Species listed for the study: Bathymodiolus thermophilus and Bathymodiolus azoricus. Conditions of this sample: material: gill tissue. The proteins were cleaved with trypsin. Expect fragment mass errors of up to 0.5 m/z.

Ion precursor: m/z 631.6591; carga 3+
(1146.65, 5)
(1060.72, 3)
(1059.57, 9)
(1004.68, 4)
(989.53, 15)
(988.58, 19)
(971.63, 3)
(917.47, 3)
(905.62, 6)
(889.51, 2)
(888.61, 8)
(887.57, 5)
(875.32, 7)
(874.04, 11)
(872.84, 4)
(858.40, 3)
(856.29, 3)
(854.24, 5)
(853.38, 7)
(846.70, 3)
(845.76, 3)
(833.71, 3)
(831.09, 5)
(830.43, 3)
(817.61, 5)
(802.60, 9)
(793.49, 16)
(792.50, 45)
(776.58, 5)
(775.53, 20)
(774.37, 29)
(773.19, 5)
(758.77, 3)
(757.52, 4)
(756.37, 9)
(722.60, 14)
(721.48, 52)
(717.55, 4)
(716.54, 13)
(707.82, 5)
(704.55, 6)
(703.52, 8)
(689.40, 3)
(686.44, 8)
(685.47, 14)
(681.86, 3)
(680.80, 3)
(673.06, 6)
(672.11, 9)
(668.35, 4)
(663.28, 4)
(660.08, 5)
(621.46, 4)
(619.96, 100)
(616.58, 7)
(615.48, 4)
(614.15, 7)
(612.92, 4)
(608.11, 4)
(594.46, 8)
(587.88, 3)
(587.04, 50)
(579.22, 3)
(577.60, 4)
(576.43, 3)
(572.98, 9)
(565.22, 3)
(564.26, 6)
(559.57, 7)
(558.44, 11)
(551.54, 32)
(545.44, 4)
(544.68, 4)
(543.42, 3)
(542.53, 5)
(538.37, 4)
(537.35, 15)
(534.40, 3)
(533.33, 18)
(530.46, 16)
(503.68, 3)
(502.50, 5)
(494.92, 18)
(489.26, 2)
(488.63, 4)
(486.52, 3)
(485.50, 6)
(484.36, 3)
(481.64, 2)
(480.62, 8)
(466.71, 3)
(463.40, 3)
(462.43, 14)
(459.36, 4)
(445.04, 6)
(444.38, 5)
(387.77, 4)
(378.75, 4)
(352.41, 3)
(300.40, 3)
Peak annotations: y4 (462.43) | y5 +A (533.33) | y7 +ST (721.48) | y8 +A (792.50) | y9 +I (905.62) | b5 (576.43) | b6 +L (689.40) | b7 +I (802.60) | b8 +D (917.47) | b9 +A (988.58) | b9 2+ (494.92) | b10 2+ +I (551.54) | b11 2+ +A (587.04) | b14 2+ +STA (716.54) | b17 2+ +DLS (874.04) | y11-H2O 2+ (537.35) | b13-H2O 2+ (672.11) | y4 isotope (463.40) | y5 isotope (534.40) | y7 isotope (722.60) | y8 isotope (793.49)
Peptide call: MNKSDLIDAIASTADLSK (prob. 99%)
Chemical formula: C79H137N21O30S
Monoisotopic mass: 1891.9561 Da
Precursor mass error: -0.3 ppm
Cleavages seen: 10 of 17
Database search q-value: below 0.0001
Residues the ladder does not order: M1-D5, S12-T13, D15-S17